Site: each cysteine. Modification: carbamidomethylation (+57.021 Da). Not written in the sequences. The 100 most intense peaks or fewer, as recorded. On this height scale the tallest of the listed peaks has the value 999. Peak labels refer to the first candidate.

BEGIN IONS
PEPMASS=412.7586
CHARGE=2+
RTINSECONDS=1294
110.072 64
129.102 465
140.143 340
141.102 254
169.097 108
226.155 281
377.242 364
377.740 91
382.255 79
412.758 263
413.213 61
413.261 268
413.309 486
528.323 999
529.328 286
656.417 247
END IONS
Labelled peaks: 528.32 [y4]; 226.16 [b2 +KP]; 413.26 [y3-H2O]; 412.76 [precursor 2+]; 529.33 [y4 iso1]
Plausible peptides:
1. KPAPQKR, 0.90
Mods: none
Formula: C36H65N13O9
Mass error: -0.2 ppm
Matched intensity: 45%
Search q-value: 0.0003
Organism: Homo sapiens
Residues whose order the peaks leave open: K1-P2, P4-R7

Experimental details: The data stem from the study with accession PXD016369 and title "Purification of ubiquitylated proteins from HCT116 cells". Source species: Homo sapiens. Conditions of this sample: strain: HCT116; material: cells; health: colon carcinoma; treatment: untreated; dose: 0 M; time: 0 min; extract: di-Gly peptide enrichment of TUBE-captured ubiquitylated proteins. Proteolytic enzyme: trypsin. Mass spectrometer: Q Exactive.